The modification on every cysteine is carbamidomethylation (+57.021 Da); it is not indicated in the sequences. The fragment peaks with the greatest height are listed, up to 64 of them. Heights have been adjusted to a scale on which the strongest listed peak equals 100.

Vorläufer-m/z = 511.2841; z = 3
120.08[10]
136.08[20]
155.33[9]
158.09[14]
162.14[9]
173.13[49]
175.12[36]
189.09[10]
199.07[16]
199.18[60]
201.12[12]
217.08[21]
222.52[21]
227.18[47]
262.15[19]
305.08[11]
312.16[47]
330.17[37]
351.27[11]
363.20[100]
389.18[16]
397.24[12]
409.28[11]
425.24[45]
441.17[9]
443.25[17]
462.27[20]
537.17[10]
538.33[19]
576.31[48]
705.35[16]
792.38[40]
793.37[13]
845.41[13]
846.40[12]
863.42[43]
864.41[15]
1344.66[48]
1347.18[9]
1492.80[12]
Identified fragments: 175.12 y1 | 262.15 y2 | 363.20 y3 | 462.27 y4 | 576.31 y5 | 705.35 y6 | 792.38 y7 | 863.42 y8 | 217.08 b2 | 330.17 b3 | 443.25 b4 | 158.09 y1-NH3 | 845.41 y8-H2O | 846.40 y8-NH3 | 199.07 b2-H2O | 312.16 b3-H2O | 425.24 b4-H2O | 538.33 b5-H2O | 189.09 a2 | 173.13 internal-SI-CO | 199.18 internal-II-CO | 201.12 internal-SI | 227.18 internal-II
Candidates, best first:
  ESIILIASENVTSR (0.99)
Modifications: none
Intensity explained: 75%
Bonds covered: 11 of 13
Protein's organism: Sordaria macrospora

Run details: Source organism: Sordaria macrospora. Sample conditions: genotype: wild type; medium: SWG medium. The peptides result from digestion with trypsin. Data were collected with HCD fragmentation on Q Exactive HF.